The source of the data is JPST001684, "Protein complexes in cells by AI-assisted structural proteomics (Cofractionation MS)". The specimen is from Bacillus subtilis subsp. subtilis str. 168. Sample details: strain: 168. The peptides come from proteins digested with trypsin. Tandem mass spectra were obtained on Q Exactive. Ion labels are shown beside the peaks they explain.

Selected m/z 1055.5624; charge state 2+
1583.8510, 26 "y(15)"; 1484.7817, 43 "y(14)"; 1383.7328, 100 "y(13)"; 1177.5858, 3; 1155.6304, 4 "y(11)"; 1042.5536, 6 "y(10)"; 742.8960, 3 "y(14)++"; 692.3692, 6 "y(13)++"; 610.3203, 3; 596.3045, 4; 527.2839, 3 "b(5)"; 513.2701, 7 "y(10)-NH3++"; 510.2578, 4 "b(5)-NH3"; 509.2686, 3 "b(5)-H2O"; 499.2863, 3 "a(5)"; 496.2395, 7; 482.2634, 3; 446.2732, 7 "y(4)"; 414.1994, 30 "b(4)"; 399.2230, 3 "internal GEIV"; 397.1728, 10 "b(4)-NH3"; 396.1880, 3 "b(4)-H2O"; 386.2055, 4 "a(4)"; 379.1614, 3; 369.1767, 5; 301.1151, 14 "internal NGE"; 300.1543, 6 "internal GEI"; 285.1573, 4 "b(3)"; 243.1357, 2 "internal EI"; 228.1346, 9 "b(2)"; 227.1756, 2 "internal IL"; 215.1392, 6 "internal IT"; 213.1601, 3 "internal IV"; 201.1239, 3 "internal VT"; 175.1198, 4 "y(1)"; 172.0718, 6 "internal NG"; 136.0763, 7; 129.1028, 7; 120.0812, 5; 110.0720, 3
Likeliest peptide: INGEIVTPMLN[-17.0265]GSILEGITR (0.65)